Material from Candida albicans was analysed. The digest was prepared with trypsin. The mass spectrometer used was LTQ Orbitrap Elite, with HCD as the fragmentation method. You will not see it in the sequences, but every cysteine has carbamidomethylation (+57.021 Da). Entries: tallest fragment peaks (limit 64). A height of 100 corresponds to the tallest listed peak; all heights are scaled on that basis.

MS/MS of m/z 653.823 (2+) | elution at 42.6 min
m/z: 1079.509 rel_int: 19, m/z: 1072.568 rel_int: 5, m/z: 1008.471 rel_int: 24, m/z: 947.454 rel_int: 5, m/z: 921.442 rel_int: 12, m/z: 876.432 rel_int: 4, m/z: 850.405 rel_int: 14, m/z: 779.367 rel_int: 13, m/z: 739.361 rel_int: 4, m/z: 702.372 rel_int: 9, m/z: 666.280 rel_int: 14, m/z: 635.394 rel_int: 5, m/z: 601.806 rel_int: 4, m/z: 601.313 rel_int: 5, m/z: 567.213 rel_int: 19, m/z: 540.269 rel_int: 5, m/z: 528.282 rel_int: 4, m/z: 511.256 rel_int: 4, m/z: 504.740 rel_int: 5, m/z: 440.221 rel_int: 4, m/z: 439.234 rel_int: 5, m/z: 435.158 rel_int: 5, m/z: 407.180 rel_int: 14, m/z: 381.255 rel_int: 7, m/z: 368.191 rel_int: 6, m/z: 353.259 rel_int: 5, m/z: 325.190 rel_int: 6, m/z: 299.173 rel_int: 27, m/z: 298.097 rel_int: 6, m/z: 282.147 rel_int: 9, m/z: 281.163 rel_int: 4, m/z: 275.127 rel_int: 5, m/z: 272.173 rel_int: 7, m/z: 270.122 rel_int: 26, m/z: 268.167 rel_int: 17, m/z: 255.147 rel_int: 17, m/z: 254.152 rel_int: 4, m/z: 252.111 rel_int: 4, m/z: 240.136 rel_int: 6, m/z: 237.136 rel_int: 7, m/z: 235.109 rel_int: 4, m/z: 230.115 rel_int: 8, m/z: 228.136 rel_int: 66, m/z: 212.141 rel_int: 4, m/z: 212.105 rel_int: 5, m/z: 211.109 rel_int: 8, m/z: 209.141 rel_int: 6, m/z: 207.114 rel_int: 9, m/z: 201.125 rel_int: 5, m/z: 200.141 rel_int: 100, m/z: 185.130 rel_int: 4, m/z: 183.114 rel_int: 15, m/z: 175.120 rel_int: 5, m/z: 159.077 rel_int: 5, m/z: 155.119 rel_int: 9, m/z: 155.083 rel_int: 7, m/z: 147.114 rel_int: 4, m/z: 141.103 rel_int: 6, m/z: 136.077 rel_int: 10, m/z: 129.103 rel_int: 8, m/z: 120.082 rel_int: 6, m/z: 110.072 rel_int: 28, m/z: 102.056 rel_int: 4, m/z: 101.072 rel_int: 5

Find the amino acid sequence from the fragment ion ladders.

Precursor m/z 653.823, charge 2+, neutral mass 1305.631 Da.

The y series goes from the C-terminus, and its starting value is water plus a proton (19.018):
y2 270.122: +251.104 = possibly H + N (order not shown)
y3 407.180: +137.058 = H
y4 567.213: +160.033 = C(+57.02)
y5 666.280: +99.067 = V
y6 779.367: +113.087 = L/I
y7 850.405: +71.038 = A
y8 921.442: +71.037 = A
y9 1008.471: +87.029 = S
y10 1079.509: +71.038 = A
The gap from the last y ion to the whole peptide (MH+) is 227.13, which corresponds to possibly A + R, or L/I + N, or Q + V (order not shown)

b series, N-terminal residue first, counted from a proton (1.007):
b2 228.136: +227.129 = possibly A + R, or L/I + N, or Q + V (order not shown)
b3 299.173: +71.037 = A
b? 528.282: +229.109 = possibly Q + T (order not shown)

From these steps alone: [227.129]ASAALVCH[251.104]. L stands for leucine or isoleucine, which have the same mass.

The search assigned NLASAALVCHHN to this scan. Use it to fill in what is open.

227.129 = NL (calculated 227.127)
251.104 = HN (calculated 251.102)
The peptide's calculated mass is 1305.625 Da.

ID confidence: 99%
Ions assigned:
270.122  y2
407.180  y3
567.213  y4
666.280  y5
779.367  y6
850.405  y7
921.442  y8
1008.471  y9
504.740  y9(2+)
1079.509  y10
228.136  b2
299.173  b3
528.282  b6
252.111  y2-H2O
211.109  b2-NH3
281.163  b3-H2O
282.147  b3-NH3
368.191  b4-H2O
439.234  b5-H2O
440.221  b5-NH3
511.256  b6-NH3
200.141  a2
159.077  internal AS
185.130  internal LA
212.105  internal ASA-H2O
230.115  internal ASA
275.127  internal HH
298.097  internal CH
435.158  internal CHH
110.072  imm. H